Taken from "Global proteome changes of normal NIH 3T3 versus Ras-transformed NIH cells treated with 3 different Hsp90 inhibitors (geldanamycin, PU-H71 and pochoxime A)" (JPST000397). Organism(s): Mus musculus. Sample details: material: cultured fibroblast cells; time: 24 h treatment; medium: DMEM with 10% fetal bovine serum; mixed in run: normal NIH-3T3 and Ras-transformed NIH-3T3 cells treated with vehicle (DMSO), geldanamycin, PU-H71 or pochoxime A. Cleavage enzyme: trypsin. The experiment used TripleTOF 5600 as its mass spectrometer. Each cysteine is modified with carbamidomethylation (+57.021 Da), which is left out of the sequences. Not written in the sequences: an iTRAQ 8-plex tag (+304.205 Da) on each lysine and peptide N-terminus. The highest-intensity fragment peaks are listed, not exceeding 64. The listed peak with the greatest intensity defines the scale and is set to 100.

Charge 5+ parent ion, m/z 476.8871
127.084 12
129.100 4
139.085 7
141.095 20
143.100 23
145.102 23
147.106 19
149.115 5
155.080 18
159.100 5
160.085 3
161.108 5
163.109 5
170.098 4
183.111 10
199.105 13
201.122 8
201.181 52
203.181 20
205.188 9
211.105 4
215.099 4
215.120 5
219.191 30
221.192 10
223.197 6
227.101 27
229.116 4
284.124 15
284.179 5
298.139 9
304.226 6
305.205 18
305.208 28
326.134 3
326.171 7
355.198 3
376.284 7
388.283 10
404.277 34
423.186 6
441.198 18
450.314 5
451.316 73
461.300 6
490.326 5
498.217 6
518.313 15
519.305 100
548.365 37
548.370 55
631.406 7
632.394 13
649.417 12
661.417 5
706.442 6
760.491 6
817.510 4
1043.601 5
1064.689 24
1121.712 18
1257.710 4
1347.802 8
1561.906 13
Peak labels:
451.316,y1
548.370,y2
706.442,y4
404.277,b1
519.305,b2
632.394,b3
1064.689,b4
1121.712,b5
1347.802,b7
1561.906,b9
376.284,a1
284.124,internal GPE
326.171,internal PEV
441.198,internal PEVD
661.417,internal DLK
First choice: VDLKGPEVDISAPK
Reliability: 0.99
PTMs: only the fixed ones; Chemical formula: C86[13C]21H182N25[15N]3O31; Precursor error: -6.3 ppm; Explained intensity: 42%; Backbone bonds with an ion: 10 of 13; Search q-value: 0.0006; From protein: AHNAK nucleoprotein (Ahnak, E9Q616); Position in protein: 3055-3068; Protein's organism: Mus musculus; Residues the ladder does not order: P6-E7, V8-D9, S11-A12